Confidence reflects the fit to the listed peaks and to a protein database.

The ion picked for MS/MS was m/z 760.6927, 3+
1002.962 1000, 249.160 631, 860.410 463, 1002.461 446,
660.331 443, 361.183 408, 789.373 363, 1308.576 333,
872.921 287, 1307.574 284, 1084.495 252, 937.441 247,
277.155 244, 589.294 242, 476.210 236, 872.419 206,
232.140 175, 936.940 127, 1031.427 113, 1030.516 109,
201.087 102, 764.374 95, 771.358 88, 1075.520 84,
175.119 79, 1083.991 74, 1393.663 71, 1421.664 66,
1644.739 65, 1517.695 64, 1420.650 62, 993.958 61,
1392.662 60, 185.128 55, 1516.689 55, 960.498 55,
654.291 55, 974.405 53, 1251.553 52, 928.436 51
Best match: LYMEARPMEEGLAEAIDEGR, 0.99
PTMs: none | Chemical formula: C96H154N26O34S2 | Calculated mass: 2279.0562 Da | Matched intensity: 91% | Backbone bonds with an ion: 15 of 19 | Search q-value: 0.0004 | Protein: Elongation factor 2 (O23755) | Protein's organism: Beta vulgaris | Measured neutral mass: 2279.056 Da
Fragment assignments:
mz,ion
175.119,y1
232.140,y2
361.183,y3
476.210,y4
589.294,y5
660.331,y6
789.373,y7
860.410,y8
1030.516,y10
1516.689,y14
872.419,y16++
936.940,y17++
1002.461,y18++
1083.991,y19++
277.155,b2
764.374,b6
1307.574,b11
654.291,b11++
1420.650,b12
771.358,y7-H2O
928.436,y17-NH3++
249.160,a2
1392.662,a12
185.128,LA internal
201.087,EA internal
872.921,y16++ isotope
937.441,y17++ isotope
1002.962,y18++ isotope
1308.576,b11 isotope
1393.663,a12 isotope
1421.664,b12 isotope
1517.695,y14 isotope

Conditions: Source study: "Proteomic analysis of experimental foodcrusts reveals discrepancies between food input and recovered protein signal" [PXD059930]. For digestion, trypsin was used. MS instrument: Orbitrap Fusion | fragmentation: HCD.